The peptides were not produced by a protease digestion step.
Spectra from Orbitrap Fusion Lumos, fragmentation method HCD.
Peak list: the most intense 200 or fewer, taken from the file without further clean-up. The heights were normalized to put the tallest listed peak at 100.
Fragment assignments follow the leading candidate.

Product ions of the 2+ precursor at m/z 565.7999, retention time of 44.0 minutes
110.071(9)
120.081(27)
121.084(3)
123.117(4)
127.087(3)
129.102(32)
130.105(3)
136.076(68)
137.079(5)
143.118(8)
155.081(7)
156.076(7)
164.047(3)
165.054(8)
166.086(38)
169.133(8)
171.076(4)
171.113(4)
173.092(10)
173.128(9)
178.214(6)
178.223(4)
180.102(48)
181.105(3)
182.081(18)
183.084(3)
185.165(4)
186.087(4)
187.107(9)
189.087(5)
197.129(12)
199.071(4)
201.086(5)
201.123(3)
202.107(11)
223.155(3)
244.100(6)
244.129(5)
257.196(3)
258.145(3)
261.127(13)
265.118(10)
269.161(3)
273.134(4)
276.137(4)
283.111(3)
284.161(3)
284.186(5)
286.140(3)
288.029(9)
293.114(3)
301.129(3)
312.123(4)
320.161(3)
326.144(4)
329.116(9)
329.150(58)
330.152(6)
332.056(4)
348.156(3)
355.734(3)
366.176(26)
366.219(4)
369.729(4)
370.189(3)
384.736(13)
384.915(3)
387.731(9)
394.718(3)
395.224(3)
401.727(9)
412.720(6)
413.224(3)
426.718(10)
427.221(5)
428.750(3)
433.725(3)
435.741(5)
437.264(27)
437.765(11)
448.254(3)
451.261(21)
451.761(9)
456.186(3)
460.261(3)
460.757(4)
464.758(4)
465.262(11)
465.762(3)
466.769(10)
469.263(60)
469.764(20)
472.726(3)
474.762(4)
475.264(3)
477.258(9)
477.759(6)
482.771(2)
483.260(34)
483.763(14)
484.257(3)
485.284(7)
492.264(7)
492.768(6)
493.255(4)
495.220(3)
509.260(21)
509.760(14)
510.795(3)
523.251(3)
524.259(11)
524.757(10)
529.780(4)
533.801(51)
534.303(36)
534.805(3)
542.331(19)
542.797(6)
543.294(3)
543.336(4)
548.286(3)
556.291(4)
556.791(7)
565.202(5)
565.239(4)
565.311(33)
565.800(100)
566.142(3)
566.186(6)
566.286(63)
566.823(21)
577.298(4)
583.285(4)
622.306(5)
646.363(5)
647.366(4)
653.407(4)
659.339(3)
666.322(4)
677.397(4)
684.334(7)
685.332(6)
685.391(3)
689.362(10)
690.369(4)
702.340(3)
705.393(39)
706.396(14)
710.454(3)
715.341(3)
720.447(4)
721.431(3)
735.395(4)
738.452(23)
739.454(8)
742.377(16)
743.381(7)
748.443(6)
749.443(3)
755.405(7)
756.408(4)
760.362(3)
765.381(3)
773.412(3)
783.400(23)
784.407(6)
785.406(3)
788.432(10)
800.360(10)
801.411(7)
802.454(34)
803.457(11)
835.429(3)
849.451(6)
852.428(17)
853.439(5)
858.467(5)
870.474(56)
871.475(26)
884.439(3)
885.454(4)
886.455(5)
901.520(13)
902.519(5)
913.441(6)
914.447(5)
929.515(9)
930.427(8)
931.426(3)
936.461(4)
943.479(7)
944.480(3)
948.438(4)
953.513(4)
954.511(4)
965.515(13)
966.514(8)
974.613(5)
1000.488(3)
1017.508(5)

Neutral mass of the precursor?
1129.585 Da, the result of (m/z minus 1.00728) times 2.

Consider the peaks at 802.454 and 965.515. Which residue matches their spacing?
The peaks are 163.061 apart, matching tyrosine (Y) with residue mass 163.063.

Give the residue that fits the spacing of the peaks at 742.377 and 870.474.
The gap amounts to 128.097; the matching residue is lysine (K) at residue mass 128.095.

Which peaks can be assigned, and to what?
m/z 166.086: y1
m/z 329.150: y2
m/z 742.377: y6
m/z 870.474: y7
m/z 435.741: y7++
m/z 1017.508: y8
m/z 509.260: y8++
m/z 261.127: b2
m/z 646.363: b5
m/z 802.454: b7
m/z 401.727: b7++
m/z 965.515: b8
m/z 483.260: b8++
m/z 953.513: y8-CH4SO
m/z 1000.488: y8-NH3
m/z 477.258: y8-CH4SO++
m/z 197.129: b2-CH4SO
m/z 738.452: b7-CH4SO
m/z 901.520: b8-CH4SO
m/z 533.801: precursor-CH4SO++
m/z 556.791: precursor-H2O++
m/z 565.800: precursor++
m/z 286.140: int EGV
m/z 320.161: int GVY
m/z 120.081: F immonium
m/z 136.076: Y immonium
m/z 121.084: F immonium isotope
m/z 137.079: Y immonium isotope
m/z 330.152: y2 isotope
m/z 477.759: y8-CH4SO++ isotope
m/z 483.763: b8++ isotope
m/z 509.760: y8++ isotope
m/z 534.303: precursor-CH4SO++ isotope
m/z 534.805: precursor-CH4SO++ 2nd isotope
m/z 647.366: b5 isotope
m/z 739.454: b7-CH4SO isotope
m/z 743.381: y6 isotope
m/z 803.457: b7 isotope
m/z 871.475: y7 isotope
m/z 902.519: b8-CH4SO isotope
m/z 954.511: y8-CH4SO isotope
m/z 966.514: b8 isotope

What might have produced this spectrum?
- LM(+15.99)KKEGVYF, very high

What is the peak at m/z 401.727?
That peak, m/z 401.727, is b7++: the first 7 residues (LMKKEGV), charge 2+.

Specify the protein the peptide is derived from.
Phosphatidylcholine translocator ABCB4 (ABCB4, P21439), residues 617 to 625.